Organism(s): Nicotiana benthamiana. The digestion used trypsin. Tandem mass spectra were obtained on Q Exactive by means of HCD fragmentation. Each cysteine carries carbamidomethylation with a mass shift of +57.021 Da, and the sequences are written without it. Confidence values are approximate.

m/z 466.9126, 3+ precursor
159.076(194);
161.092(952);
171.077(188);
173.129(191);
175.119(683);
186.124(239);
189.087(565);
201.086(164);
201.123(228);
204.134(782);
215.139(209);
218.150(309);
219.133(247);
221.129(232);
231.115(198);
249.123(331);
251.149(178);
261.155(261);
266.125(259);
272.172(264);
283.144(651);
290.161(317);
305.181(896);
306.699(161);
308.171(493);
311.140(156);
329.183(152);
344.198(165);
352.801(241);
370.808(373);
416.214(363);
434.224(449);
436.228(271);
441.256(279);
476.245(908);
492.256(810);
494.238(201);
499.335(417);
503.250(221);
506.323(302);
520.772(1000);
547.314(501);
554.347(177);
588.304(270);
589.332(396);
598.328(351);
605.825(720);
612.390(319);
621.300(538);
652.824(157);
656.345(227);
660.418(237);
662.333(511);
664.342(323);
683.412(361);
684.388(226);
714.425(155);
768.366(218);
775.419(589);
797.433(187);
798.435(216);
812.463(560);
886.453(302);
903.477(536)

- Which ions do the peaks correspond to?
  204.13 (y2), 305.18 (y3), 434.22 (y4), 547.31 (y5), 662.33 (y6), 775.42 (y7), 903.48 (y8), 520.77 (y9++), 605.83 (y11++), 656.35 (y12++), 189.09 (b2), 186.12 (y2-H2O), 416.21 (y4-H2O), 886.45 (y8-NH3), 171.08 (b2-H2O), 161.09 (a2), 308.17 (internal GLH), 436.23 (internal GLHQ), 494.24 (internal HQLD)

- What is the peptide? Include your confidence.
  STGLHQLDIETGK
Estimated probability: 99%
Next best: -